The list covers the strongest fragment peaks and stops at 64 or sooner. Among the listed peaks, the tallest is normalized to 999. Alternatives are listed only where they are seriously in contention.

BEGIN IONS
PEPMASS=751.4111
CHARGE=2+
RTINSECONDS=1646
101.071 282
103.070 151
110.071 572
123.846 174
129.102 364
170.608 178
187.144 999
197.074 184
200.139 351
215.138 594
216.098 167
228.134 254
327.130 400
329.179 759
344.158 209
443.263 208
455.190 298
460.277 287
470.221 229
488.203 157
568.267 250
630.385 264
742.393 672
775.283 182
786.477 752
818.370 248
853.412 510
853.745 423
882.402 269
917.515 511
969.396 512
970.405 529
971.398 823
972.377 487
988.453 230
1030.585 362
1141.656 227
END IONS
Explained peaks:
- y4, 460.277
- y6 +GI, 630.385
- y8 +GV, 786.477
- y9 +M, 917.515
- b2 +QS, 216.098
- b4 +GA, 344.158
- y1-H2O, 129.102
- b4-NH3, 327.130
- b5-NH3, 455.190
- b6-NH3, 568.267
- a1, 101.071
- p-H2O++, 742.393
Suggested sequence: QSGAQLMGVGIAIEK
Confidence: highly likely, 90%
Mods: none; Monoisotopic mass: 1500.7970 Da; Error: +7.1 ppm; Intensity explained: 32%; Cleavages seen: 6 of 14; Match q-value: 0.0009; Organism: Eubacterium maltosivorans

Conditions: Sample source (organism): Eubacterium maltosivorans. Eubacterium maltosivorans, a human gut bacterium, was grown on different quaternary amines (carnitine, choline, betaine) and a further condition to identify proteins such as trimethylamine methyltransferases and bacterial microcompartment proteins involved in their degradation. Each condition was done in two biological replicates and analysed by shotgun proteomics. Conditions of this sample: material: cells; medium: basal medium with 2.5 g/L peptone and 2.5 g/L yeast extract; time: late exponential phase. Proteolysis: trypsin. The instrument in this experiment was Orbitrap Exploris 480; ions were fragmented by HCD.